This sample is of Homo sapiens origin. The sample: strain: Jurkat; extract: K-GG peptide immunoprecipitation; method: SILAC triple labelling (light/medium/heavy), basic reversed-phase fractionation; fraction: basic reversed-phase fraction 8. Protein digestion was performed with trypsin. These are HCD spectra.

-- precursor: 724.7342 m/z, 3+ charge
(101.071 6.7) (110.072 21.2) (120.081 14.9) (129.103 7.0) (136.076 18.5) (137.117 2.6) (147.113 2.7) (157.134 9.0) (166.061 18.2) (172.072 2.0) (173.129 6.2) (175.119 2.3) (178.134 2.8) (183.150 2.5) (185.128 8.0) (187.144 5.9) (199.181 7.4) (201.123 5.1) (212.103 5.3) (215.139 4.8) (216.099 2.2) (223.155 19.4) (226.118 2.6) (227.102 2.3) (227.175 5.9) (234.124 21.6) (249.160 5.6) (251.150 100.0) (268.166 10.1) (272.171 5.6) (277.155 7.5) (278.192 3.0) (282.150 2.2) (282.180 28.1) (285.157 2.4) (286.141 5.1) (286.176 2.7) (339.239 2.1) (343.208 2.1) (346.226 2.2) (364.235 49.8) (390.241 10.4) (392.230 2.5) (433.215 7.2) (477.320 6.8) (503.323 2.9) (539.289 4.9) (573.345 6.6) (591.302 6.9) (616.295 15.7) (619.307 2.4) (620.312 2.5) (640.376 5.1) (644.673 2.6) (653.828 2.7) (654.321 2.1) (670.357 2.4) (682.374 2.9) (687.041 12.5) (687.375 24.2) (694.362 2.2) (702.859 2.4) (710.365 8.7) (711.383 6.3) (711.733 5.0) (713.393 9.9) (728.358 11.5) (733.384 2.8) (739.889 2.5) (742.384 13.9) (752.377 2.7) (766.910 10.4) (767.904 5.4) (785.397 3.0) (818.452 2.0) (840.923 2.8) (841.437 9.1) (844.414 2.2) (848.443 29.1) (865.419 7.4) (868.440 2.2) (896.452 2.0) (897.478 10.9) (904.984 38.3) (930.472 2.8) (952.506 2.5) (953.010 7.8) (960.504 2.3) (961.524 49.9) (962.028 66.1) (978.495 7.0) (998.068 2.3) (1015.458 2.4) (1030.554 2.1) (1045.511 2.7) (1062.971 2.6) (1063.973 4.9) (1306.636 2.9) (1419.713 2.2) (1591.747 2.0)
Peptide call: LHLIYLINDVLHHC[+57.0215]QRK
Probability: 0.99
Other contenders: none close
Chemical formula: C98H158N30O24S
Error: +1.0 ppm
Matched intensity: 64%
Bond coverage: 13 of 16
Neutral mass: 2171.181 Da
What each peak is: 101.07 (imm(Q)); 110.07 (imm(H)); 129.10 (y1-H2O); 136.08 (imm(Y)); 147.11 (y1); 199.18 (LI-CO internal); 223.16 (a2); 227.18 (LI internal); 249.16 (IY-CO internal); 251.15 (b2); 277.16 (IY internal); 346.23 (b3-H2O); 364.24 (b3); 390.24 (LIY internal); 433.22 (y6²⁺); 477.32 (b4); 503.32 (LIYL internal); 539.29 (y8²⁺); 591.30 (y4); 640.38 (b5); 653.83 (y10²⁺); 687.04 (y16³⁺); 687.38 (y16³⁺ isotope); 710.37 (y11²⁺); 728.36 (y5); 766.91 (y12²⁺); 848.44 (y13²⁺); 865.42 (y6); 904.98 (y14²⁺); 952.51 (y15-H2O²⁺); 953.01 (y15-NH3²⁺); 961.52 (y15²⁺); 962.03 (y15²⁺ isotope); 978.50 (y7); 1306.64 (y10); 1419.71 (y11)